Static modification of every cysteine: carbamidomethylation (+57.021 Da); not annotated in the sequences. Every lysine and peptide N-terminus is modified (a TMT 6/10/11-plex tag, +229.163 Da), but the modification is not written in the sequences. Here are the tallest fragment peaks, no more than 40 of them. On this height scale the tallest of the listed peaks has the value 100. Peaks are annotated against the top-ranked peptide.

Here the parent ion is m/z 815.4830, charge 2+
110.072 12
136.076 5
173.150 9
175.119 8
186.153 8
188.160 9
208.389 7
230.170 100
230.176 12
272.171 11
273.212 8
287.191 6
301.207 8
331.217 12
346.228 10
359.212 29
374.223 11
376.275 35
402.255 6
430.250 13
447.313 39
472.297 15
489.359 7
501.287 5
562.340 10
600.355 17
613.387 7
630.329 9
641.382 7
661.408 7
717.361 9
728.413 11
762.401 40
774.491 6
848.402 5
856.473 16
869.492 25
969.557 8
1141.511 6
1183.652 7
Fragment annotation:
230.170	intact tag
331.217	a1+
359.212	b1+
376.275	y1+
447.313	y2+
472.297	b2+
562.340	y3+
600.355	b3+
661.408	y4+
728.413	b4+
774.491	y5+
856.473	b5+
969.557	b6+
1183.652	b8+
Peptide call: ELQQQLVDAK (99%)
PTMs: only the fixed ones; Elemental formula: C66[13C]8H126N16[15N]2O22; Share of listed intensity explained: 54%; Bond coverage: 9 of 9; Neutral mass: 1628.951 Da; Residues whose order the peaks leave open: none

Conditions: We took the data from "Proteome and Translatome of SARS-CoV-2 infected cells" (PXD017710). Sample from Homo sapiens. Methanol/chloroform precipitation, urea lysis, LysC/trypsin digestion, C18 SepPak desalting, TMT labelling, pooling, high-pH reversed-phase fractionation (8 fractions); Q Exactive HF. Sample conditions: run type: fraction series; material: cells; fraction: 3. Digestion protease: trypsin. Fragmentation: HCD; instrument: Q Exactive HF.